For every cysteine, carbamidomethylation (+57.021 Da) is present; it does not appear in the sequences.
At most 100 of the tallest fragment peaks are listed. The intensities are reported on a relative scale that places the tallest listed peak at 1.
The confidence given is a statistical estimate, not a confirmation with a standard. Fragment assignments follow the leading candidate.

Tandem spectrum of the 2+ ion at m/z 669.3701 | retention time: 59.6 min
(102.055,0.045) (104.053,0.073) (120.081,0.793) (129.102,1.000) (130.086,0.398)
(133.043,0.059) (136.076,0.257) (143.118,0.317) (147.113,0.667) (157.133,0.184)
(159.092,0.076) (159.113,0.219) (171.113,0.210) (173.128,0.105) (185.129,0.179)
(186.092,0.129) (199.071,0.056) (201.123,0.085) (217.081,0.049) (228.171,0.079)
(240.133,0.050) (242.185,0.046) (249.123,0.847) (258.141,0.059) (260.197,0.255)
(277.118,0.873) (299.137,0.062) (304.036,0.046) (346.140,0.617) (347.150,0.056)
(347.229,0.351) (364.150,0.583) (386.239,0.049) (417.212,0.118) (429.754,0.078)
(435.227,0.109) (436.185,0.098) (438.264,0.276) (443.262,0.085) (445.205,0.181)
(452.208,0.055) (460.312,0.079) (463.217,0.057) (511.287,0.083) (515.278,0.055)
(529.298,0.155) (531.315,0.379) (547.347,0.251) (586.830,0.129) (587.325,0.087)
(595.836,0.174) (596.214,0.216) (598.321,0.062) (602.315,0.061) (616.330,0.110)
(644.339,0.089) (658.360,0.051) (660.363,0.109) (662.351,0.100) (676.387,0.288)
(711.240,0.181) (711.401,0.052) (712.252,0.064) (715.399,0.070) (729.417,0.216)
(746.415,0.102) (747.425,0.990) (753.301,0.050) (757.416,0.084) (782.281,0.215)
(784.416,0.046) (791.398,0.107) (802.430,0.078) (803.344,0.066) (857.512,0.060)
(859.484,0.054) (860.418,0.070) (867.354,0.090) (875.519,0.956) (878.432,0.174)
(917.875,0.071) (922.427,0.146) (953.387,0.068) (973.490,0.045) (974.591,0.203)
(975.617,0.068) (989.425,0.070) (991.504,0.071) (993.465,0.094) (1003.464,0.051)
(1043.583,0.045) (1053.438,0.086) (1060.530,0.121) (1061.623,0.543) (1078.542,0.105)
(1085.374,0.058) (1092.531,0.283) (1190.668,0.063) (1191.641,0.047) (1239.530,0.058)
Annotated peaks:
147.11  y1
260.20  y2
347.23  y3
460.31  y4
547.35  y5
676.39  y6
747.43  y7
875.52  y8
438.26  y8^2
974.59  y9
1061.62  y10
531.32  y10^2
1190.67  y11
595.84  y11^2
277.12  b2
364.15  b3
463.22  b4
662.35  b6
791.40  b7
878.43  b8
991.50  b9
1078.54  b10
129.10  y1-H2O
130.09  y1-NH3
242.19  y2-H2O
729.42  y7-H2O
857.51  y8-H2O
429.75  y8-NH3^2
586.83  y11-H2O^2
587.33  y11-NH3^2
346.14  b3-H2O
445.21  b4-H2O
644.34  b6-H2O
860.42  b8-H2O
973.49  b9-H2O
1060.53  b10-H2O
249.12  a2
435.23  a4
660.36  p-H2O^2
173.13  int. SI-CO
199.07  int. ES-H2O
201.12  int. SI
217.08  int. ES
228.17  int. VK
386.24  int. SVKA
102.06  immonium E
120.08  immonium F
Plausible peptides:
1) FESVKAESISLK (prob. 0.99)
Modified residues: none
Theoretical neutral mass: 1336.7238 Da
Error: +1.4 ppm
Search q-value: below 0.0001
Source protein: Chaperone protein HtpG (htpG, A0AAI8MM16)
Order taken from the database: none

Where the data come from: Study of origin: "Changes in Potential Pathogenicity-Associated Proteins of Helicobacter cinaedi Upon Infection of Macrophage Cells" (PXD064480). Sample origin: Helicobacter cinaedi CCUG 18818 = ATCC BAA-847. Sample conditions: strain: ATCC BAA-847. Protein cleavage by trypsin. Recorded on Q Exactive HF.